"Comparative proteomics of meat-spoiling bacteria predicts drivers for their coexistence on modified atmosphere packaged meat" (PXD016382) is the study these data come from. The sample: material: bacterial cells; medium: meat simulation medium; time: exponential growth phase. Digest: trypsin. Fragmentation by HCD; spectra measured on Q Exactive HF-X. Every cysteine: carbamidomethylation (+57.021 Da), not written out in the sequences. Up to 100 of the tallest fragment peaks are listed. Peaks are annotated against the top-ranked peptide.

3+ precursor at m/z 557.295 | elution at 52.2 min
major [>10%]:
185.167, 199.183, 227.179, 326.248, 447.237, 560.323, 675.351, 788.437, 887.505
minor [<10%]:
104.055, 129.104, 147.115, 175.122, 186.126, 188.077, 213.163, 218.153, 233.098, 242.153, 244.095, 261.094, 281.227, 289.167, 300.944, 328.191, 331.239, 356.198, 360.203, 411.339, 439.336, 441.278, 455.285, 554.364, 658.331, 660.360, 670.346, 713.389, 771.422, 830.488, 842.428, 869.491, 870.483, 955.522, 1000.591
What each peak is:
- y1, 147.115
- y2, 218.153
- y3, 331.239
- y6, 713.389
- y7, 842.428
- y8, 955.522
- b2, 261.094
- y1-H2O, 129.104
- a2, 233.098
- imm(M), 104.055
Peptide: MELQNVLEMNHIAK
Match probability: 90%
Could also be: nothing close
Molecular formula: C71H120N20O22S2; Calculated monoisotopic mass: 1668.8327 Da; Matched intensity: 5%; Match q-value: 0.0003; Source protein: ABC transporter ATP-binding protein (BTBSAS_90116, A0A1D2LPR8); Protein positions: 1-14
Probably co-isolated: IIVLDLSANR, 2+, precursor 557.34. Ions: y1 175.122, b2 227.179, y2 289.167, b3 326.248, y3 360.203, b4 439.336, y4 447.237, b5 554.364, y5 560.323, y6 675.351, y7 788.437, y8 887.505, y9 1000.591